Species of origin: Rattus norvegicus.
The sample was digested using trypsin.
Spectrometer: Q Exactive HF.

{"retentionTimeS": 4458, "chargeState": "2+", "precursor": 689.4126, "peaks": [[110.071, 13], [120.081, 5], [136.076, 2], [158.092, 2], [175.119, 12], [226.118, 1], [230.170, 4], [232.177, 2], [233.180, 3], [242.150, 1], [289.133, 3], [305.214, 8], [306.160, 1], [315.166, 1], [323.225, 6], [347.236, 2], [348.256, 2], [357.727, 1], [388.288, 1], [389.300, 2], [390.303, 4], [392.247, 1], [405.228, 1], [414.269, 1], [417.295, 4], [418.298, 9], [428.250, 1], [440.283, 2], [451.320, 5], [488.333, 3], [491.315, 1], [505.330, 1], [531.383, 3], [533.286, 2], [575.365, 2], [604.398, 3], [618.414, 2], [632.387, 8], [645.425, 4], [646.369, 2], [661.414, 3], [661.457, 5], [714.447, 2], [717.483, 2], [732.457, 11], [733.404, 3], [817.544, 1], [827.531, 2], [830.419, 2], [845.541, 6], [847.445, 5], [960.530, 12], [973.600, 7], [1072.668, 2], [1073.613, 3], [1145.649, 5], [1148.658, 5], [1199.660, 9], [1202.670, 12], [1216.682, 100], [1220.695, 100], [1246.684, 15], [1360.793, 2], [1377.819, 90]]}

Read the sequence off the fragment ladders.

Precursor m/z 689.4126, charge 2+, neutral mass 1376.811 Da.

Starting from water plus a proton (19.018), the y series reads from the C-terminus:
y1 175.119: +156.101 = R
y2 306.160: +131.041 = M
y3 405.228: +99.068 = V
y4 533.286: +128.058 = Q
y5 646.369: +113.083 = L/I
y6 733.404: +87.035 = S
y7 847.445: +114.041 = N
y8 960.530: +113.085 = L/I
MH+ minus the last y ion: 417.29 = L/I with the terminal +304.21

From a start of one proton (1.007), the b ions read from the N-terminal end:
b1 418.298: +417.291 = L/I with the terminal +304.21
b2 531.383: +113.085 = L/I
b3 645.425: +114.042 = N
b4 732.457: +87.032 = S
b5 845.541: +113.084 = L/I
b6 973.600: +128.059 = Q
b7 1072.668: +99.068 = V
Final b -> MH+ less water: 287.14 = a gap, perhaps M + R, or T + W

The spectrum is assigned to (tmtpro)-ILNSIQVMR, calculated mass 1376.813 Da. Telling L from I takes more than these masses.

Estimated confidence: confident
Annotated peaks:
m/z 175.119: y1
m/z 306.160: y2
m/z 405.228: y3
m/z 533.286: y4
m/z 646.369: y5
m/z 733.404: y6
m/z 847.445: y7
m/z 960.530: y8
m/z 418.298: b1
m/z 531.383: b2
m/z 645.425: b3
m/z 732.457: b4
m/z 845.541: b5
m/z 973.600: b6
m/z 1072.668: b7
m/z 158.092: y1-NH3
m/z 289.133: y2-NH3
m/z 830.419: y7-NH3
m/z 714.447: b4-H2O
m/z 827.531: b5-H2O
m/z 390.303: a1
m/z 817.544: a5
m/z 1377.819: parent
m/z 305.214: tag ion